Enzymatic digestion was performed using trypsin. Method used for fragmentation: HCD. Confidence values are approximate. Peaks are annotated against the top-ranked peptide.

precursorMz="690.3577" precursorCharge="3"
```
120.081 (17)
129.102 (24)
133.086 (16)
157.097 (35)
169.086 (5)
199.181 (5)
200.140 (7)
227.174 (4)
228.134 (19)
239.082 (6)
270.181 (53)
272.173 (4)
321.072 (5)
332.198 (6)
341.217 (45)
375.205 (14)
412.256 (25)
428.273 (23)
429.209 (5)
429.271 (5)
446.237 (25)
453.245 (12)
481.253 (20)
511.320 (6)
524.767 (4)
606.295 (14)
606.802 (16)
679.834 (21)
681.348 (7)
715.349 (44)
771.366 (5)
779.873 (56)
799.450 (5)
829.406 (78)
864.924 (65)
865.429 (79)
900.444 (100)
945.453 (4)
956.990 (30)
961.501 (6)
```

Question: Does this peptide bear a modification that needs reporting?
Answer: Yes, the peptide carries carbamylation on the N-terminus.

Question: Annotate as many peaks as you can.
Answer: y2+ +PR (272.17), y3+ +R (428.27), y8+ (961.50), y8++ (481.25), y9++ +S (524.77), y10++ +Y (606.30), y11++ +F (679.83), y12++ +A (715.35), y13++ +E (779.87), y14++ +V (829.41), y15++ +A (864.92), y16++ +A (900.44), y17++ +L (956.99), b1+ +[Carbamyl]-L (157.10), b2+ +L (270.18), b3+ +A (341.22), b4+ +A (412.26), b5+ +V (511.32), y13-NH3++ (771.37), a1+ (129.10), imm F (120.08), y10++ 13C (606.80), y15++ 13C (865.43)

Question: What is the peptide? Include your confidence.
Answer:
  [Carbamyl]-LLAAVEAFYSPPSHDRPR (firm)

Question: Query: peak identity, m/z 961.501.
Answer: The ion y8+ gives the peak at m/z 961.501; it corresponds to the last 8 residues (PPSHDRPR), charge 1+.

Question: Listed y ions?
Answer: y2, y3, y8, y9, y10, y11, y12, y13, y14, y15, y16 and y17.